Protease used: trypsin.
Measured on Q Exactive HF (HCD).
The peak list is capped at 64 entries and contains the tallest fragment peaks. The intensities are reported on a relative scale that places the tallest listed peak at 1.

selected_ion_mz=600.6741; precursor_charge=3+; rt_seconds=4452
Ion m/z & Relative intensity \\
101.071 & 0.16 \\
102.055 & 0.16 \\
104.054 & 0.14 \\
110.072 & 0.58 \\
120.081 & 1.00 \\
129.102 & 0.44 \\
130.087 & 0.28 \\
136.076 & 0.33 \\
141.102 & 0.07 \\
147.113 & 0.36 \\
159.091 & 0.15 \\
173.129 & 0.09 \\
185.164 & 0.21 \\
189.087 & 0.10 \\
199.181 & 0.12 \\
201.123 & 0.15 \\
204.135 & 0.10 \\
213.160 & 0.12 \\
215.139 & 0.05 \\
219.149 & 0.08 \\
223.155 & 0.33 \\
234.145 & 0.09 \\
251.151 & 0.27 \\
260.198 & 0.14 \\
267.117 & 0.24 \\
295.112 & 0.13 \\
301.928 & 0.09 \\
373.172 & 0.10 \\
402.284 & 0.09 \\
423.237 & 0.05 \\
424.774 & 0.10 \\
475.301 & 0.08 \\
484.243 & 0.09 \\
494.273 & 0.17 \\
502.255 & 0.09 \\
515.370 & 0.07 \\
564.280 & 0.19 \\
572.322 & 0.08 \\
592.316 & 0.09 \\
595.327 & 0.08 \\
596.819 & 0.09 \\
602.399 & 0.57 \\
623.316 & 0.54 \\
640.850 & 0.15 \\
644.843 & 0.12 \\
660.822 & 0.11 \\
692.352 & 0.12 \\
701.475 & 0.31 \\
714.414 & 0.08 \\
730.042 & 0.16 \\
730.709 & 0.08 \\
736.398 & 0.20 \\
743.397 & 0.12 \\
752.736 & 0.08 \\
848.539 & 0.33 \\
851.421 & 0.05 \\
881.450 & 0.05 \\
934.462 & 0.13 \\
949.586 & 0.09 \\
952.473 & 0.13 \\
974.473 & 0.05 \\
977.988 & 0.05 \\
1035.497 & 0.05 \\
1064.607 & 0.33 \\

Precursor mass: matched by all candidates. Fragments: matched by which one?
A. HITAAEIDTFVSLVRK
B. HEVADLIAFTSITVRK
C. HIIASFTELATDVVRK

A; HITAAEIDTFVSLVRK. Matched b and y ions by option: 17 for A, 2 for B and 3 for C.

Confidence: almost certain
Matched peaks: 147.113 y1, 402.284 y3, 515.370 y4, 602.399 y5, 701.475 y6, 848.539 y7, 424.774 y7(2+), 949.586 y8, 475.301 y8(2+), 1064.607 y9, 251.151 b2, 423.237 b4, 494.273 b5, 623.316 b6, 736.398 b7, 851.421 b8, 952.473 b9, 129.102 y1-H2O, 130.087 y1-NH3, 934.462 b9-H2O, 223.155 a2, 173.129 int SL-CO, 185.164 int LV-CO, 201.123 int SL, 213.160 int LV, 215.139 int IT, 373.172 int TAAE, 102.055 E immonium, 110.072 H immonium, 120.081 F immonium